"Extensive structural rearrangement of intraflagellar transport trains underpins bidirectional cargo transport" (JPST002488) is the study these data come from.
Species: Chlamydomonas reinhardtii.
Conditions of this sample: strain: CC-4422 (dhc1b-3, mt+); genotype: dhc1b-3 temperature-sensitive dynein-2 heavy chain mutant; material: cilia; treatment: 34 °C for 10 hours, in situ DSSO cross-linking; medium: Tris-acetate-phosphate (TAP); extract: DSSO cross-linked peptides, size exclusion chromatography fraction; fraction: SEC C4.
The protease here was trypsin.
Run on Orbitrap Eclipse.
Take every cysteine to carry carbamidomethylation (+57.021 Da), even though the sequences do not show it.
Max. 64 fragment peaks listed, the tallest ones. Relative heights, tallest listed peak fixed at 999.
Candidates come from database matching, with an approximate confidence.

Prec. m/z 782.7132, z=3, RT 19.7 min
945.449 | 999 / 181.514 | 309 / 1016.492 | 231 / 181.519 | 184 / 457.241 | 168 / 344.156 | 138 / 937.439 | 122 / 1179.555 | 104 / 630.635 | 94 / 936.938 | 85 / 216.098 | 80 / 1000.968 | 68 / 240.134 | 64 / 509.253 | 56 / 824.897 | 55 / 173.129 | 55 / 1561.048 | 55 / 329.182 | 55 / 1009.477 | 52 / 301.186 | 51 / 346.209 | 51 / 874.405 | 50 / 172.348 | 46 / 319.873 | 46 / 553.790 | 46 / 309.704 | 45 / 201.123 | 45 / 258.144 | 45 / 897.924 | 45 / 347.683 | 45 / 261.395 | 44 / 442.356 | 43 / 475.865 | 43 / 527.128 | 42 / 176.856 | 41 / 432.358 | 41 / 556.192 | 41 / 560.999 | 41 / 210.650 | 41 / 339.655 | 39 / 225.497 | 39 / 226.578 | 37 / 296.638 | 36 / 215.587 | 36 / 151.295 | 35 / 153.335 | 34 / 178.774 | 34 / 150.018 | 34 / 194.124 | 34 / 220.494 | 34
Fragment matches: [(1016.492, "y8"), (1179.555, "y9 +Y"), (824.897, "y14²⁺"), (945.449, "y17²⁺ +PGS"), (1009.477, "y18²⁺ +Q"), (201.123, "b2 +IS"), (258.144, "b3 +G"), (329.182, "b4 +A"), (457.241, "b5 +Q"), (936.938, "y17-NH3²⁺"), (1000.968, "y18-NH3²⁺"), (240.134, "b3-H2O"), (173.129, "a2"), (301.186, "a4"), (216.098, "int. SGA"), (344.156, "int. SGAQ"), (937.439, "y17-NH3²⁺ 13C")]
Candidate peptides:
#1 ISGAQPGSGANQVYPDKQNMQR, probability 90%
Modified residues: none
Error: -0.2 ppm
Intensity explained: 57%
Bond coverage: 7 of 21
Source protein: Uncharacterized protein (CHLRE_06g263200v5, A0A2K3DMU7)
Location: 172-193
Protein's organism: Chlamydomonas reinhardtii
Observed mass: 2345.118 Da
Residues whose order the peaks leave open: I1-S2, P6-S8, G9-V13, P15-R22